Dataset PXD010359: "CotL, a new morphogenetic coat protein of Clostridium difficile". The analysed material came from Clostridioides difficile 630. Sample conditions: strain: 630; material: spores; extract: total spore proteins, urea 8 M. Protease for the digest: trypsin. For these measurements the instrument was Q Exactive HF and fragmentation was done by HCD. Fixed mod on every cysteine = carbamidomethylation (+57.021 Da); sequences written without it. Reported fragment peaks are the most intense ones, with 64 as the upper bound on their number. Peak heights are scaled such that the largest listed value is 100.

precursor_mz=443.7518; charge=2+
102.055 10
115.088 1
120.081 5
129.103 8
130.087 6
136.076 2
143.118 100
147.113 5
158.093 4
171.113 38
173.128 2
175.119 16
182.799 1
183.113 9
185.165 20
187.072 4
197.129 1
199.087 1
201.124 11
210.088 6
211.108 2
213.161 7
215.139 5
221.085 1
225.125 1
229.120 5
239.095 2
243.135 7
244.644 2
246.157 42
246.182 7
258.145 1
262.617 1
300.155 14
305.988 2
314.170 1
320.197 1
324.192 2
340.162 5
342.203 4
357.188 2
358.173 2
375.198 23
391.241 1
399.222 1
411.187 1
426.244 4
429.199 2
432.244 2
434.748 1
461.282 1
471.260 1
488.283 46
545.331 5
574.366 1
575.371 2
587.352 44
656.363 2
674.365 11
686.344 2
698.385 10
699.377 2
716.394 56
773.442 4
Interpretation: GLEVIEAR, secure
Formula: C38H67N11O13
Error: -3.3 ppm
Intensity explained: 75%
Backbone bonds with an ion: 6 of 7
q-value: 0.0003
Residues whose order the peaks leave open: G1-L2
Fragment assignments:
175.119  y(1)
246.157  y(2)
375.198  y(3)
488.283  y(4)
244.644  y(4) 2+
587.352  y(5)
716.394  y(6)
171.113  b(2)
300.155  b(3)
399.222  b(4)
158.093  y(1)-NH3
357.188  y(3)-H2O
358.173  y(3)-NH3
471.260  y(4)-NH3
698.385  y(6)-H2O
143.118  a(2)
434.748  prec-H2O 2+
201.124  EV-CO internal
211.108  EV-H2O internal
215.139  LE-CO internal
225.125  LE-H2O internal
229.120  EV internal
243.135  LE internal
314.170  IEA internal
102.055  E immonium
Likely co-fragmented peptide: LVEIGEVK, charge 2, m/z 443.77; its peaks: y(1) 147.113, b(2) 213.161, y(2) 246.182, b(3) 342.203, y(4) 432.244, y(5) 545.331, y(7) 773.442